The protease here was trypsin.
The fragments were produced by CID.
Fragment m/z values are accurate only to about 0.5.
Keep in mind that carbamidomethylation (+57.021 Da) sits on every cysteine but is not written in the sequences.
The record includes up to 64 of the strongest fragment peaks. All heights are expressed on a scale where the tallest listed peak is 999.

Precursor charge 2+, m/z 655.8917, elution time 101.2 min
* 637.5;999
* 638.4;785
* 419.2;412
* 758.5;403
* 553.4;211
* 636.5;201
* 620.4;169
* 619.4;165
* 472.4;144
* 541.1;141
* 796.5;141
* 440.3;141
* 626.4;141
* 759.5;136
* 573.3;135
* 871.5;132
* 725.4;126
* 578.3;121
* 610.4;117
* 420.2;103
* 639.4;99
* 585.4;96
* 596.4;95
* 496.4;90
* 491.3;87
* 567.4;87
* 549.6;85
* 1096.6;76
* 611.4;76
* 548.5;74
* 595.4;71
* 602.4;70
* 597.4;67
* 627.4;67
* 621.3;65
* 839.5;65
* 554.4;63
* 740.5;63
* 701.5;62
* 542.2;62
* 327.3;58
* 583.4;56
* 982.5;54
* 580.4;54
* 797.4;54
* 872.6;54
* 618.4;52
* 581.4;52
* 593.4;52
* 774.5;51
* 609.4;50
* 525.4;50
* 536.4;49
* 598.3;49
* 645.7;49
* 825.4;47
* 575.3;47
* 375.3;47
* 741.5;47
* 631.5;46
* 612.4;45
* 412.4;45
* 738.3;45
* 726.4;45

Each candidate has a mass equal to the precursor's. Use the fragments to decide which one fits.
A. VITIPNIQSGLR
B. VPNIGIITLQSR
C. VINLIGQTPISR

It's C: VINLIGQTPISR.

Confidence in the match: secure
Assignments:
327.3,b3
375.3,y3
412.4,a4
440.3,b4
472.4,y4
525.4,a5
536.4,b5-NH3
541.1,y10-H2O++
553.4,b5
554.4,b5 isotope
573.3,y5
593.4,b6-NH3
610.4,b6
701.5,y6
740.5,y7-H2O
758.5,y7
759.5,y7 isotope
839.5,b8
871.5,y8
872.6,y8 isotope